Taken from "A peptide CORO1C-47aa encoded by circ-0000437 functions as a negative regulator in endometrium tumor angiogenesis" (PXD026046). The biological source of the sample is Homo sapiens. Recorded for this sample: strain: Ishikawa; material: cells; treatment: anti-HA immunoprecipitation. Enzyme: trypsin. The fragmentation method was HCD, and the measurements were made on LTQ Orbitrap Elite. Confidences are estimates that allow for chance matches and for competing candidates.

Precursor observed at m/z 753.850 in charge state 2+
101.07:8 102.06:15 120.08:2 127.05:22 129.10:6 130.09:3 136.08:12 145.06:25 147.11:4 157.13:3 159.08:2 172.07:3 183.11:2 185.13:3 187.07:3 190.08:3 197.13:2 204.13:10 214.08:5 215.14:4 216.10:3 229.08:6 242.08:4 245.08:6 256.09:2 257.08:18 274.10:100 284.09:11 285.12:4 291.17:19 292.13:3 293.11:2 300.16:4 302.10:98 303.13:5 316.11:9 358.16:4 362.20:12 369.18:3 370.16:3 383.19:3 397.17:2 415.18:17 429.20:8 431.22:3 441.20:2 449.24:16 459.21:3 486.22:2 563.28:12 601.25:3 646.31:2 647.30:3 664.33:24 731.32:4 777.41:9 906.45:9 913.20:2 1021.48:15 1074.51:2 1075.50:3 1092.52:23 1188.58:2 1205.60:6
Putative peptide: (cam)-DELADEITNSASGK, probability 45%; else DE(cam)LADEITNSASGK, probability 15%; else D(cam)ELADEITNSASGK, probability 10%
Neutral mass: 1505.685 Da
Explained peaks (first sequence): 274.10 a(2), 302.10 b(2), 145.06 a(1), 664.33 y(7), 1092.52 y(11), 291.17 y(3), 415.18 b(3), 449.24 y(5), 1021.48 y(10), 102.06 E immonium, 563.28 y(6), 362.20 y(4), 284.09 b(2)-H2O, 204.13 y(2), 316.11 int. ADE, 906.45 y(9), 777.41 y(8), 429.20 int. ELAD, 1205.60 y(12), 245.08 int. DE, 129.10 y(1)-H2O, 303.13 int. TNS, 147.11 y(1), 300.16 int. LAD, 358.16 int. DEI, 285.12 int. TNS-H2O, 215.14 int. IT, 187.07 int. AD, 216.10 int. TN, 185.13 int. LA, 157.13 int. LA-CO, 601.25 b(5), 431.22 y(5)-H2O, 647.30 y(7)-NH3, 459.21 int. DEIT, 130.09 y(1)-NH3, 646.31 y(7)-H2O, 1188.58 y(12)-NH3, 486.22 b(4), 1074.51 y(11)-H2O, 197.13 int. IT-H2O, 397.17 b(3)-H2O, 159.08 int. SA